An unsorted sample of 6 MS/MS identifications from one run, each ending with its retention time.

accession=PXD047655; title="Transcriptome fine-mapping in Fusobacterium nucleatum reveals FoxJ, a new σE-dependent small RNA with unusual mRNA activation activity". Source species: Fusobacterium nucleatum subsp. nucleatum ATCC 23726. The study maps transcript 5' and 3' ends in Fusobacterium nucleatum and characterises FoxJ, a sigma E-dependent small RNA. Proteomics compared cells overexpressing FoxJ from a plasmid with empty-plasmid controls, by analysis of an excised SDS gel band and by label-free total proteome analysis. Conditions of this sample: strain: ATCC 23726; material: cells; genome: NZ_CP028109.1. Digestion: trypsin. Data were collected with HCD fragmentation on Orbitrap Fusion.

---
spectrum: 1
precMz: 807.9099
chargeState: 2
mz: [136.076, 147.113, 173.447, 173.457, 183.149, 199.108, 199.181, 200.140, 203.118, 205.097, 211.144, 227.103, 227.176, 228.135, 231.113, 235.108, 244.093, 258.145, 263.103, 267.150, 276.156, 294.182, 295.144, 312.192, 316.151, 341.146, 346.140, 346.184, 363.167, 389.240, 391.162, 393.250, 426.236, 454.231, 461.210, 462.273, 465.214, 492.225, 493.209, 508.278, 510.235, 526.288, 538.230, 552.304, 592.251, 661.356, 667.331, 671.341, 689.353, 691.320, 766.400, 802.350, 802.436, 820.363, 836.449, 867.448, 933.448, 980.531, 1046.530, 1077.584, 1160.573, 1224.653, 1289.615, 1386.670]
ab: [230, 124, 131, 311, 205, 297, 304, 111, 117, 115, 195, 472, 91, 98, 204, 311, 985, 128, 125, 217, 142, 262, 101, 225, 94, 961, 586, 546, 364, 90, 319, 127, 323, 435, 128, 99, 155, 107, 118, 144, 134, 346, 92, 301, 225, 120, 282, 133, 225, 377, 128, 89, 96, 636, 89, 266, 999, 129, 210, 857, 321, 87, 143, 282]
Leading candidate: GADFFPLTVDYIEK
ID confidence: high, 99%
Next best: none in contention
Identified fragments:
136.076,Imm-Y
147.113,y1
244.093,b3
258.145,y2-H2O
276.156,y2
294.182,internal PLT-H2O
312.192,internal PLT
316.151,internal TVD
363.167,a4
389.240,y3
391.162,b4
510.235,a5
526.288,internal PLTVD
538.230,b5
552.304,y4
667.331,y5
689.353,internal PLTVDY
766.400,y6
867.448,y7
980.531,y8
1077.584,y9
1224.653,y10
Probably mixed in: ILPENIIEVMDNGR, charge 2, m/z 806.92; its peaks: b2 227.176, y3 346.184, y4 461.210, y5 592.251, y6 691.320, y7 820.363, y8 933.448, y9 1046.530, y10 1160.573, y11 1289.615, y12 1386.670
Retention time: 112.3 min

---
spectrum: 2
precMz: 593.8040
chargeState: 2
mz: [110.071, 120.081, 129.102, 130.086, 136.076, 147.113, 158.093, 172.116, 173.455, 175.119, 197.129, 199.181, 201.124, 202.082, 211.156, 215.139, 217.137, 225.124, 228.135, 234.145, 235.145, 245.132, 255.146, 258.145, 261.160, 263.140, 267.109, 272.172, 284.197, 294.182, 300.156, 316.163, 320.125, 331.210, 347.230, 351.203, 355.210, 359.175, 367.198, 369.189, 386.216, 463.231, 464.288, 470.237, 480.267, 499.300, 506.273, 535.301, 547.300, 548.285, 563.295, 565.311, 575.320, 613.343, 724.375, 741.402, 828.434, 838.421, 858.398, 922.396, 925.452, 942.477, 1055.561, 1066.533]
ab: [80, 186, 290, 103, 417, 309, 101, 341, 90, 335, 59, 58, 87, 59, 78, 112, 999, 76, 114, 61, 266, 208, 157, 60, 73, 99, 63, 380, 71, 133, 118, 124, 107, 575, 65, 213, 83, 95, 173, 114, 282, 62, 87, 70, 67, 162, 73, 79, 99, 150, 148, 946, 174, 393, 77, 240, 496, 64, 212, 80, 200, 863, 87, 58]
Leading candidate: MLNSQNINPR
ID confidence: high, 99%
Next best: none in contention
Identified fragments:
158.093,y1-NH3
175.119,y1
202.082,internal NS
217.137,a2
228.135,internal LN
245.132,b2
255.146,y2-NH3
272.172,y2
359.175,b3
369.189,y3-NH3
386.216,y3
463.231,y8-NH3²⁺
470.237,internal QNIN
499.300,y4
613.343,y5
724.375,y6-NH3
741.402,y6
828.434,y7
925.452,y8-NH3
942.477,y8
1055.561,y9
Retention time: 47.5 min

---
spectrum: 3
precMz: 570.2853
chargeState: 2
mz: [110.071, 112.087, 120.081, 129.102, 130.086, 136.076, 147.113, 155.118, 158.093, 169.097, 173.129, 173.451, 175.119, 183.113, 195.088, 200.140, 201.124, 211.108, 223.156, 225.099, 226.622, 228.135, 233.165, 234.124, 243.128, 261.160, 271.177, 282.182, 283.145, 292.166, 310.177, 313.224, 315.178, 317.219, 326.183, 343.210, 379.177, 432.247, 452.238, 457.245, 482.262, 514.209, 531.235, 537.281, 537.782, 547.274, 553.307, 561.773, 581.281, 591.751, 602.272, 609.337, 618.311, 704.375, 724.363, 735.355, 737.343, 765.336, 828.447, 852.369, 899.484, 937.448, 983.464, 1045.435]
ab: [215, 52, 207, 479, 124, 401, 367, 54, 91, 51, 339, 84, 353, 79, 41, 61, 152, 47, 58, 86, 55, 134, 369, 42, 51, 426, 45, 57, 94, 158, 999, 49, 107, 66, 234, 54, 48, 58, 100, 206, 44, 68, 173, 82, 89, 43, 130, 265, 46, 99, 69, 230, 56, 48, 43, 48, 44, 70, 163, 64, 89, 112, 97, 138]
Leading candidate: RMQDAYSLR
ID confidence: high, 99%
Next best: none in contention
Identified fragments:
112.087,Imm-R-NH3
136.076,Imm-Y
158.093,y1-NH3
175.119,y1
271.177,y2-NH3
514.209,b4-NH3
531.235,b4
561.773,prec-NH3²⁺
602.272,b5
609.337,y5
724.363,y6
737.343,a6
765.336,b6
852.369,b7
983.464,y8
Retention time: 46.6 min

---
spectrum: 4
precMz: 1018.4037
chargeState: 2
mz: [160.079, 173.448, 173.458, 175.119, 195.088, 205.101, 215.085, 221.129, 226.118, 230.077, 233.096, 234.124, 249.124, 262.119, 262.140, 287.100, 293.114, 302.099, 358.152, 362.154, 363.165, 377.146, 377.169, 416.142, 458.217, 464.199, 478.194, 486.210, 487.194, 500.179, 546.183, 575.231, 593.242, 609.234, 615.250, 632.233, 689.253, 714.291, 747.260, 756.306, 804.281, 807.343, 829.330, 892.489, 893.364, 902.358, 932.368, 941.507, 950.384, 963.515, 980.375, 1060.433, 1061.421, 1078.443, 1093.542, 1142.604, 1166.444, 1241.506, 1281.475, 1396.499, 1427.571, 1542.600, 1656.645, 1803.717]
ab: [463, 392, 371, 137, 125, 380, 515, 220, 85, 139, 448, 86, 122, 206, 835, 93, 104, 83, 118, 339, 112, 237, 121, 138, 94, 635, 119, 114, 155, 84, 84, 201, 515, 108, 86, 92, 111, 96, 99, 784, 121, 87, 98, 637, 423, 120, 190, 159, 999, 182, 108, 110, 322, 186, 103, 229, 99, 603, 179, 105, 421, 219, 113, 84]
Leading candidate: MTFNDGEYQGHYESDDK
ID confidence: high, 99%
Next best: none in contention
Identified fragments:
195.088,internal GH
205.101,a2
215.085,b2-H2O
221.129,internal TF-CO
230.077,internal ND
233.096,b2
234.124,internal FN-CO
249.124,internal TF
262.119,internal FN
262.140,y2
287.100,internal NDG
293.114,internal EY
302.099,internal DGE
358.152,internal GHY
362.154,b3-H2O
363.165,internal TFN
377.146,internal FND
377.169,y3
416.142,internal NDGE
464.199,y4
478.194,internal TFND
486.210,internal YQGH
487.194,internal GHYE
575.231,y5-H2O
593.242,y5
609.234,b5
714.291,y12²⁺
756.306,y6
893.364,y7
902.358,y15²⁺
932.368,y8-H2O
950.384,y8
1060.433,y9-H2O
1061.421,y9-NH3
1078.443,y9
1241.506,y10
1427.571,y12
1542.600,y13
1656.645,y14
1803.717,y15
Retention time: 57.9 min

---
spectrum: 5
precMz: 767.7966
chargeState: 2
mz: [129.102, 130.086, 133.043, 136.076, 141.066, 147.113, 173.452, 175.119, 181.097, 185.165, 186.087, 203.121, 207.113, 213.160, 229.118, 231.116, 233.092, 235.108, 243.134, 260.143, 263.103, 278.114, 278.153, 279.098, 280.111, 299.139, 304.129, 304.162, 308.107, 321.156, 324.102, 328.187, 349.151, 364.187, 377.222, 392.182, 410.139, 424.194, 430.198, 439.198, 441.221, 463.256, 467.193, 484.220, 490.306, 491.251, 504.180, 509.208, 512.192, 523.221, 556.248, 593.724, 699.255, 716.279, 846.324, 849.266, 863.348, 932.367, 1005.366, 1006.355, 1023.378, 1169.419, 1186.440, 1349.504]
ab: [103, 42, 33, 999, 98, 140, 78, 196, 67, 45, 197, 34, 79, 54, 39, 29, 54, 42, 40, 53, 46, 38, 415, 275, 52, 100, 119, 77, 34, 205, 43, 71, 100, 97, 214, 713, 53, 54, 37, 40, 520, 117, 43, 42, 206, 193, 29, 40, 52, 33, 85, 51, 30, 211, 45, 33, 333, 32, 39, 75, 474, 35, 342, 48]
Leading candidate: GGAYYC(cam)FC(cam)DHER
ID confidence: high, 99%
Next best: none in contention
Identified fragments:
133.043,Imm-C(cam)
136.076,Imm-Y
175.119,y1
186.087,b3
207.113,internal AY-CO
235.108,internal AY
280.111,internal C(cam)F-CO
304.162,y2
308.107,internal C(cam)F
321.156,a4
324.102,internal YC(cam)
349.151,b4
424.194,y3-NH3
441.221,y3
512.192,y7²⁺
556.248,y4
593.724,y8²⁺
699.255,y5-NH3
716.279,y5
846.324,y6-NH3
863.348,y6
1005.366,y7-H2O
1006.355,y7-NH3
1023.378,y7
1169.419,y8-NH3
1186.440,y8
1349.504,y9
Retention time: 57.5 min

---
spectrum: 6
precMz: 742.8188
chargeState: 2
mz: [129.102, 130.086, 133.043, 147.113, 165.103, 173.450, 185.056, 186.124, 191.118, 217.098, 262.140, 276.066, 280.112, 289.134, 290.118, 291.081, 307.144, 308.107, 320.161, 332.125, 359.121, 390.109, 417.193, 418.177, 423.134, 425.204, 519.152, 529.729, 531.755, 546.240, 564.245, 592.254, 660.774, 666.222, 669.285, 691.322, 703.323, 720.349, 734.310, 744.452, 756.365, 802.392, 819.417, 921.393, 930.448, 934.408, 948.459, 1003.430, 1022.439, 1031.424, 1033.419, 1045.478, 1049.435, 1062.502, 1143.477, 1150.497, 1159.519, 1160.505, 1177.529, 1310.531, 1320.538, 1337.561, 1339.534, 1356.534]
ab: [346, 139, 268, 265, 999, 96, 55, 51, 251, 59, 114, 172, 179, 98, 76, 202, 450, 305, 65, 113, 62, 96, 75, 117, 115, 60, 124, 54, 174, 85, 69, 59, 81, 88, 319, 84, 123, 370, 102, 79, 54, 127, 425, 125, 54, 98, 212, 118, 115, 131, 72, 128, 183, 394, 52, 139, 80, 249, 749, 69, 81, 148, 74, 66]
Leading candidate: FC(cam)DNEVREQC(cam)K
ID confidence: high, 99%
Next best: none in contention
Identified fragments:
129.102,y1-H2O
130.086,y1-NH3
133.043,Imm-C(cam)
147.113,y1
276.066,internal C(cam)D
280.112,a2
289.134,y2-H2O
290.118,y2-NH3
307.144,y2
308.107,b2
359.121,internal DNE
390.109,internal C(cam)DN
417.193,y3-H2O
418.177,y3-NH3
423.134,b3
519.152,internal C(cam)DNE
531.755,y8²⁺
546.240,y4-H2O
564.245,y4
660.774,y10-NH3²⁺
666.222,b5
669.285,y10²⁺
703.323,y5-NH3
720.349,y5
734.310,prec-NH3²⁺
802.392,y6-NH3
819.417,y6
921.393,b7
930.448,y7-H2O
948.459,y7
1045.478,y8-NH3
1062.502,y8
1159.519,y9-H2O
1160.505,y9-NH3
1177.529,y9
1320.538,y10-NH3
1337.561,y10
Retention time: 36.2 min